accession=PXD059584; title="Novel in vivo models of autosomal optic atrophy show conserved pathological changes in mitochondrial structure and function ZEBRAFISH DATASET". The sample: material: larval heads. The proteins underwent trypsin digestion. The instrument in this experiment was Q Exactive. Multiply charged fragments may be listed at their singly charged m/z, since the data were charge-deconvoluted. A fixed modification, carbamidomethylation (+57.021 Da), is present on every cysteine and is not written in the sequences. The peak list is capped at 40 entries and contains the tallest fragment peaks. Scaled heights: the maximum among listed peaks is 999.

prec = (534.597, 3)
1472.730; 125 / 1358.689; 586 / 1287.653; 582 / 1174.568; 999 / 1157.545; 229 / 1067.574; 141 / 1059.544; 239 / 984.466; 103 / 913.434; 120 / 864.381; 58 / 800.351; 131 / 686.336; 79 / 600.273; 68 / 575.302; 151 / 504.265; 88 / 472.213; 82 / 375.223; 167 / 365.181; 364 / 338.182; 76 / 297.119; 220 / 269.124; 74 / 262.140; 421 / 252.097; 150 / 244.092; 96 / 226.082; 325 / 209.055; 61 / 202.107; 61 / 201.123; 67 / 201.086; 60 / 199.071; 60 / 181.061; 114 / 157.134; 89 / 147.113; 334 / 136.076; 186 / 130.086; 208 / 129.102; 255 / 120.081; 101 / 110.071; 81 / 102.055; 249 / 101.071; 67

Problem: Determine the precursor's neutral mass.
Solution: Multiplying (m/z − 1.00728) by 3 gives a neutral mass of 1600.769 Da.

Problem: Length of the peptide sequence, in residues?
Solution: 14 amino acid residues.

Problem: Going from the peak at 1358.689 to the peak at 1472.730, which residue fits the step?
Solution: Observed difference: 114.041. Matching residue: asparagine (N). Residue mass: 114.043.

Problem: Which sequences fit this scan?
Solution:
#1 ENAIDRAEQAEIDK (99%)

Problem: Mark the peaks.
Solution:
m/z 101.071: imm Q
m/z 102.055: a1
m/z 129.102: y1-H2O
m/z 130.086: y1-NH3
m/z 147.113: y1
m/z 201.086: int(AE)
m/z 226.082: b2-H2O
m/z 244.092: b2
m/z 262.140: y2
m/z 297.119: b3-H2O
m/z 375.223: y3
m/z 472.213: int(DRAE)
m/z 504.265: y4
m/z 575.302: y5
m/z 686.336: y6-NH3
m/z 1059.544: y9
m/z 1157.545: y10-NH3
m/z 1174.568: y10
m/z 1287.653: y11
m/z 1358.689: y12
m/z 1472.730: y13

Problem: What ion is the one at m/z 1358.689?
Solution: The ion observed at m/z 1358.689 is y12. It represents the last 12 residues (AIDRAEQAEIDK), charge 1+.

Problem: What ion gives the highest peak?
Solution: Assignment for m/z 1174.568: y10, i.e. the last 10 residues (DRAEQAEIDK), charge 1+.